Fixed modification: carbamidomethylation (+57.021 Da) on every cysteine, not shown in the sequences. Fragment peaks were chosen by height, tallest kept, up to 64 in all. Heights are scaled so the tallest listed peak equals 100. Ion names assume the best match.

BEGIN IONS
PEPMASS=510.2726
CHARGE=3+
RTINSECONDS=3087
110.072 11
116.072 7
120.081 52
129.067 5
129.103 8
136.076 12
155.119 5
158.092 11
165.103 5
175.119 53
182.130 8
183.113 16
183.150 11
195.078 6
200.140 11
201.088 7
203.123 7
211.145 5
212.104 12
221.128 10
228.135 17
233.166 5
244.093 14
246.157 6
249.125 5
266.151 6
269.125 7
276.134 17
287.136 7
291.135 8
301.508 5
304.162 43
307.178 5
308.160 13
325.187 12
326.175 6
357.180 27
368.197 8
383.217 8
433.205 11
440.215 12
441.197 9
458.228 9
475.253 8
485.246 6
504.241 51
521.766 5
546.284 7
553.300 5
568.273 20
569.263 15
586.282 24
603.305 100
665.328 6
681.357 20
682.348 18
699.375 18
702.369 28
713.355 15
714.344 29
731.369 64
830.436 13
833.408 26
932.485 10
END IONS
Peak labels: 175.12 (y1) | 304.16 (y2) | 433.21 (y3) | 504.24 (y4) | 603.31 (y5) | 731.37 (y6) | 830.44 (y7) | 458.23 (b4) | 586.28 (b5) | 699.38 (b6) | 158.09 (y1-NH3) | 287.14 (y2-NH3) | 713.36 (y6-H2O) | 714.34 (y6-NH3) | 357.18 (y6-H2O(2+)) | 212.10 (b2-H2O) | 325.19 (b3-H2O) | 326.18 (b3-NH3) | 440.22 (b4-H2O) | 441.20 (b4-NH3) | 568.27 (b5-H2O) | 569.26 (b5-NH3) | 681.36 (b6-H2O) | 682.35 (b6-NH3) | 200.14 (internal VQ-CO) | 201.09 (internal AE) | 228.14 (internal VQ) | 244.09 (internal DQ)
Call: QTLDQLVQVAEER (prob. 0.99)
Elemental formula: C64H109N19O24
Error: +4.4 ppm
Matched intensity: 64%
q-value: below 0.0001
Taxon: Streptomyces peucetius
Precursor neutral mass: 1527.796 Da

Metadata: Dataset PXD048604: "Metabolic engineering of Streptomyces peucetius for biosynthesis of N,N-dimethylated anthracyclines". Sample: Streptomyces peucetius subsp. caesius. Proteins were digested with trypsin. Instrument = Q Exactive HF; fragmentation = HCD.